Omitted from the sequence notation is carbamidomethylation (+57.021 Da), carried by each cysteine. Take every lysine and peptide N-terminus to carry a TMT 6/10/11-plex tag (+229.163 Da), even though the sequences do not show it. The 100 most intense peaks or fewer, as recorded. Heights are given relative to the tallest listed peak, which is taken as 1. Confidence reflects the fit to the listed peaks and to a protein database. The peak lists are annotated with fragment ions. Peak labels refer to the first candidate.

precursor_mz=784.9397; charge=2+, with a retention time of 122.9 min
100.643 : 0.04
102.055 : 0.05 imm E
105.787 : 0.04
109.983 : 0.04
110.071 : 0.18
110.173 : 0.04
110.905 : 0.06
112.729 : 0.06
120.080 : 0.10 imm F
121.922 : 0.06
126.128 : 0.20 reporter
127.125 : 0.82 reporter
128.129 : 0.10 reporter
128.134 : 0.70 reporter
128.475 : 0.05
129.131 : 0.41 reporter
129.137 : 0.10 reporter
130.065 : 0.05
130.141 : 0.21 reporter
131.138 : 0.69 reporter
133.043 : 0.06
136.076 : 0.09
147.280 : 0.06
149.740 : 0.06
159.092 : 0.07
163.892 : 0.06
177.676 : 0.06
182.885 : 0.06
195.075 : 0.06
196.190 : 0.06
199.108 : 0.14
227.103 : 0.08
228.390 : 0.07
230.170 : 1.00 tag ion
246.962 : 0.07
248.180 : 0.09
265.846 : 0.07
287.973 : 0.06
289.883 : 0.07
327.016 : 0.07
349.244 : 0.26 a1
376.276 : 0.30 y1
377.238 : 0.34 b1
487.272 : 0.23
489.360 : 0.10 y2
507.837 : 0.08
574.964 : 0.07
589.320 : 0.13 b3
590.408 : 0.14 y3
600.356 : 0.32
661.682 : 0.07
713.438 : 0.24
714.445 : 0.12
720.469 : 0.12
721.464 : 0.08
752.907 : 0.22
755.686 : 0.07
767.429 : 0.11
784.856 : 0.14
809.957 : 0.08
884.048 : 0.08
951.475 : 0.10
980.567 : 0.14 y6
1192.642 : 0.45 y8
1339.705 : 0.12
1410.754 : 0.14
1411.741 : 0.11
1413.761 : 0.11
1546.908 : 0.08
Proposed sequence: FPDENFTLK, high
Mods: only the fixed ones
Formula: C68[13C]8H115N13[15N]2O20
Mass error: -0.2 ppm
Share of listed intensity explained: 57%
Cleavages seen: 5 of 8
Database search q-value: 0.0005
From protein: Peptidyl-prolyl cis-trans isomerase (PPIF, A0ABI7Z3F0)
Location: 122-130
Species: Felis catus
Neutral mass: 1567.865 Da
Order not shown by the fragments: P2-D3, E4-F6

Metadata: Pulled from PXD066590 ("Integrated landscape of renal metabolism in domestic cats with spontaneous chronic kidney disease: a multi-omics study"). The sample was prepared from Felis catus. Experimental condition: material: kidney medulla. Enzymatic digestion was performed using trypsin. Instrument of acquisition: Orbitrap Fusion Lumos.